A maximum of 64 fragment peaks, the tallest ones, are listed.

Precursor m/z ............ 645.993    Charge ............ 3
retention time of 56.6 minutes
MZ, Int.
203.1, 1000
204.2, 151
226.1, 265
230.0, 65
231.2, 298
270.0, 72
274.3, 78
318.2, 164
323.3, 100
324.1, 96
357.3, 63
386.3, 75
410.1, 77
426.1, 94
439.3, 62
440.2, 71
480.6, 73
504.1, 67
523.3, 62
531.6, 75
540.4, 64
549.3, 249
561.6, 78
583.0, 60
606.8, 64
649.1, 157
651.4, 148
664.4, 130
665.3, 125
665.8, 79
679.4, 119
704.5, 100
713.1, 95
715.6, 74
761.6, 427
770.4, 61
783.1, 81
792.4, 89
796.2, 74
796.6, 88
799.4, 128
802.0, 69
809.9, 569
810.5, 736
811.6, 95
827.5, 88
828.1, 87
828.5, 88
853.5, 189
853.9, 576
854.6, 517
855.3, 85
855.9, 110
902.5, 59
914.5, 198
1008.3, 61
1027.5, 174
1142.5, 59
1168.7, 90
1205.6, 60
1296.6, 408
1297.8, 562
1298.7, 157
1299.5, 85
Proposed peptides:
#1 MVSPPKPGDISYDQFVR (99%)
Mods: none; Molecular formula: C87H134N22O26S; Calculated monoisotopic mass: 1934.9560 Da; Explained intensity: 41%; Cleavages seen: 12 of 16; Residues whose order the peaks leave open: M1-V2, P7-G8, Q14-F15, V16-R17
Fragment annotation: 203.1 (a2), 809.9 (y14++), 761.6 (y13++), 1296.6 (y11), 231.2 (b2), 549.3 (y4), 914.5 (y7), 853.5 (y15++), 1027.5 (y8), 318.2 (b3), 649.1 (y11++), 664.4 (y5), 713.1 (y12++), 827.5 (y6), 274.3 (y2), 540.4 (y14+++), 1142.5 (y9)

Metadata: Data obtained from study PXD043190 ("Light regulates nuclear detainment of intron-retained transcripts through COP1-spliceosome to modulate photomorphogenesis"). The sample derives from Arabidopsis thaliana. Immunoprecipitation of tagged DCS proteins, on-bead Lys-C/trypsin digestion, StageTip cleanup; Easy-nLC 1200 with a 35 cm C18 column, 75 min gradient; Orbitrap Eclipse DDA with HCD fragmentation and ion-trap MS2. Conditions of this sample: genotype: DCS5 overexpression (YFP tag); treatment: immunoprecipitation bait DCS5 (YFP tag). Digestion of the proteins employed trypsin. Fragmentation mode: HCD. Fragments were measured at unit resolution, so match them within 0.5 m/z.